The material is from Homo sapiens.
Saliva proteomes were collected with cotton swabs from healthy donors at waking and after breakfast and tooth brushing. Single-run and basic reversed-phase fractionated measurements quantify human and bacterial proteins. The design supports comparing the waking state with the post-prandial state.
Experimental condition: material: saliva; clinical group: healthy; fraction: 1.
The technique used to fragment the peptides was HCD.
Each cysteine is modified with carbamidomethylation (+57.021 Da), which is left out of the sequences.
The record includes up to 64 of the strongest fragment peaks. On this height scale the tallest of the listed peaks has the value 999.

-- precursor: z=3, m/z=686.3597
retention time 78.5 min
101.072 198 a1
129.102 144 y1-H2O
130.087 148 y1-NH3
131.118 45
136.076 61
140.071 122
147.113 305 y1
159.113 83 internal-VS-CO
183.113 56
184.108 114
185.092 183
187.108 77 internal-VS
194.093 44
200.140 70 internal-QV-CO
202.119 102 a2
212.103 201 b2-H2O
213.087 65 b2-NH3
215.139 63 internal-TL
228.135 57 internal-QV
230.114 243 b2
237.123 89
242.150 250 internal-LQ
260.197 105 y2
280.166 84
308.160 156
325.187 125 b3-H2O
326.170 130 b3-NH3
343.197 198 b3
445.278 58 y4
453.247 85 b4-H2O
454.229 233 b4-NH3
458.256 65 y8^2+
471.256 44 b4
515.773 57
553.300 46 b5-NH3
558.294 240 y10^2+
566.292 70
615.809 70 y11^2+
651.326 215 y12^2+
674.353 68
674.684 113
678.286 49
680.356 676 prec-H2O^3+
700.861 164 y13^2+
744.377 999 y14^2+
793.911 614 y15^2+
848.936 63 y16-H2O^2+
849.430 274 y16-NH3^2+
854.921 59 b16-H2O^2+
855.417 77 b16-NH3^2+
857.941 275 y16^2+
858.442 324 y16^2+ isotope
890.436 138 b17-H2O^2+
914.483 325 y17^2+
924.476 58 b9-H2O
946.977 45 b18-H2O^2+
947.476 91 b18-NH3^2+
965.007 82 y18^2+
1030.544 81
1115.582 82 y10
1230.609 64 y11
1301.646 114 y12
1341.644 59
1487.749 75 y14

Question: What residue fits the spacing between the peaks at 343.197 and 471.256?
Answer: Gap of 128.059 observed, consistent with residue mass 128.059 for glutamine (Q).

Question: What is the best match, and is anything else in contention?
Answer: {"QTLQVSVADAEQRGENALK": "99%"}